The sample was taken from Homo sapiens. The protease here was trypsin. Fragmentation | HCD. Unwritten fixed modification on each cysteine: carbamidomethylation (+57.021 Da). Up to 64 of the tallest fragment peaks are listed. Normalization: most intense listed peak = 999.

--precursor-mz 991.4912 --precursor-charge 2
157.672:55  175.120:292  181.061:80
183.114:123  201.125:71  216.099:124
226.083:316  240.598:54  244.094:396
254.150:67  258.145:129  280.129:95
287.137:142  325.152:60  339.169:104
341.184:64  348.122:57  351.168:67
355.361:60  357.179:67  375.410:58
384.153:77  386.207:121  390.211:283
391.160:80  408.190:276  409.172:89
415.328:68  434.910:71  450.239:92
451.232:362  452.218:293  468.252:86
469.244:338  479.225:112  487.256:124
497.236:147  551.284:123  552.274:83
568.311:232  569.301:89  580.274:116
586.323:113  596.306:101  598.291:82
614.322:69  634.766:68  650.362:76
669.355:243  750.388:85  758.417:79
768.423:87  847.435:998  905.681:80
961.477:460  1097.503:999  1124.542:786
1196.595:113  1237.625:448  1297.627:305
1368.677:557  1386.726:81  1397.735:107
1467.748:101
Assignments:
175.120: y1 +R
451.232: y3 +FE
580.274: y4 +E
750.388: y6 +GL
847.435: y7 +P
961.477: y8 +N
1124.542: y9 +Y
1237.625: y10 +L
1368.677: y11 +M
1467.748: y12 +V
244.094: b2 +EN
357.179: b3 +L
614.322: b6 +SAV
287.137: y2-17
226.083: b2-18
339.169: b3-18
497.236: b5-18
596.306: b6-18
216.099: a2
586.323: a6
183.114: internal LS-18
201.125: internal LS
258.145: internal SAV
386.207: internal NLSA
Candidate: ENLSAVMLYNPGLEFER, 0.99
Mods: none | Molecular formula: C88H136N22O28S | Precursor mass error: +3.2 ppm | Matched intensity: 53% | Bonds covered: 12 of 16 | Organism: Homo sapiens